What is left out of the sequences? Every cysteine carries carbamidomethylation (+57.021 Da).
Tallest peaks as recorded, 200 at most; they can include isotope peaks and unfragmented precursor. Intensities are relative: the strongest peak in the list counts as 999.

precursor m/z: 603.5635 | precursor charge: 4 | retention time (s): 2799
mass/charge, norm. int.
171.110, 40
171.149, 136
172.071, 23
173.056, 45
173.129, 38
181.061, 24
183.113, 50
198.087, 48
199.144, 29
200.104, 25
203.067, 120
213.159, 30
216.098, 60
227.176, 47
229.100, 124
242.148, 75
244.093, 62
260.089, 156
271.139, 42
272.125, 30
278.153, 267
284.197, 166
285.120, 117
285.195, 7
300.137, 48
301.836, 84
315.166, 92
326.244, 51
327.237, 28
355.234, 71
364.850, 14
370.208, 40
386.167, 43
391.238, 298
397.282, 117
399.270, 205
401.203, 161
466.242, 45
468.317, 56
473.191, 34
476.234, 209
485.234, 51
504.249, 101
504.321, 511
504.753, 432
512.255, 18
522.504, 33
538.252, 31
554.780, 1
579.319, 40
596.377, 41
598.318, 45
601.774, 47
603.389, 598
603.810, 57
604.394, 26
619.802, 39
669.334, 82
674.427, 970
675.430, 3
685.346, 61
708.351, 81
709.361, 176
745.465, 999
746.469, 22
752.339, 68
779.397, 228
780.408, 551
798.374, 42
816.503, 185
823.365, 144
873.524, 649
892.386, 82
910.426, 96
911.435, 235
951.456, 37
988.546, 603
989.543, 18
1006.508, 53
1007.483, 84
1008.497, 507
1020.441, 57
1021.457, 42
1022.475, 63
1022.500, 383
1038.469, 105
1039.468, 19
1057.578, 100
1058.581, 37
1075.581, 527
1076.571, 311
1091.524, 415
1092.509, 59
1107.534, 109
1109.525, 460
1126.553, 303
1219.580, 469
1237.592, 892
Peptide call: AKDGSIHAGNASQVSDGAAAVLLMK
Est. probability: 99%
Other contenders: -
Modifications: none
Precursor error: -1.1 ppm
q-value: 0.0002
Protein's organism: Sordaria macrospora
Neutral mass: 2410.225 Da
Identified fragments: internal GN (172.071) | internal DG (173.056) | b2-17 (183.113) | internal SQ-18 (198.087) | internal GAA (200.104) | internal SD (203.067) | internal VL (213.159) | internal SQ (216.098) | internal LL (227.176) | internal AAV (242.148) | internal DGA (244.093) | internal DGS (260.089) | internal GAAA (271.139) | y2 (278.153) | internal AVL (284.197) | b3 (315.166) | internal VLL (326.244) | internal AAVL (355.234) | y3 (391.238) | internal AVLL (397.282) | b10(2+) (476.234) | y4 (504.321) | y12-17(2+) (579.319) | y6 (674.427) | y6 M+1 (675.430) | b7 (709.361) | y7 (745.465) | y7 M+1 (746.469) | y16-17(2+) (779.397) | b8 (780.408) | b17(2+) (798.374) | y8 (816.503) | y9 (873.524) | b10 (951.456) | y10 (988.546) | y10 M+1 (989.543) | b11 (1022.500) | y11-18 (1057.578) | y11-18 M+1 (1058.581) | y11 (1075.581) | b12-18 (1091.524) | b12-17 (1092.509) | b12 (1109.525) | b13-18 (1219.580) | b13 (1237.592)

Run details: Material from Sordaria macrospora was analysed. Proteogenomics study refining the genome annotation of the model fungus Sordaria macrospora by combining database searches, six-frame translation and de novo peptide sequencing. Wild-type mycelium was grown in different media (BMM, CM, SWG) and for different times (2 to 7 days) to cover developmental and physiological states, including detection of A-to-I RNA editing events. Conditions of this sample: strain: R19027 (wild type); genotype: wild type; genome: PRJNA391581; material: mycelium; time: 7 days; medium: BMM liquid medium; method: trypsin digestion, pH 8. The enzyme used for digestion was trypsin.